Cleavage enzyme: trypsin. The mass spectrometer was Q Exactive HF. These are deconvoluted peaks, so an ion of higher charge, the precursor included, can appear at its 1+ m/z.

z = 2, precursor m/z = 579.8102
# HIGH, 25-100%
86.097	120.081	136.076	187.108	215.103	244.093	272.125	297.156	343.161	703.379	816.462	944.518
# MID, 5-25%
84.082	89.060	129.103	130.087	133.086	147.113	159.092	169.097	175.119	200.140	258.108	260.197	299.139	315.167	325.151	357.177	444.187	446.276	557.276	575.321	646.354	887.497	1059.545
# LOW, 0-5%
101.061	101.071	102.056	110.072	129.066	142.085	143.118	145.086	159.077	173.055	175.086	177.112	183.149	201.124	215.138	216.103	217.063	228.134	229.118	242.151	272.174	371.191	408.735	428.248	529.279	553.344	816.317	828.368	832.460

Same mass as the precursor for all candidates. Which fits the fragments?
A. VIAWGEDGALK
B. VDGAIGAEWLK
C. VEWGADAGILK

VDGAIGAEWLK, option B. Ion matches (b and y): 3 for A, 14 for B and 4 for C.

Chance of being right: 99%
Annotation: 703.379: y6; 272.125: b3; 816.462: y7; 86.097: immonium L/I; 944.518: y9; 215.103: b2; 187.108: a2; 343.161: b4; 244.093: internal-DGA; 147.113: y1; 1059.545: y10; 315.167: y5-NH3++; 129.103: y1-H2O; 446.276: y3; 260.197: y2; 325.151: b4-H2O; 646.354: y5; 159.092: immonium W; 444.187: internal-GAEW; 84.082: immonium K-NH3; 357.177: internal-DGAI; 575.321: y4; 130.087: y1-NH3; 258.108: internal-GAE; 887.497: y8; 242.151: internal-GAI; 101.071: internal-GA-CO; 129.066: internal-GA; 173.055: internal-DG; 102.056: immonium E; 371.191: internal-IGAE; 408.735: y7++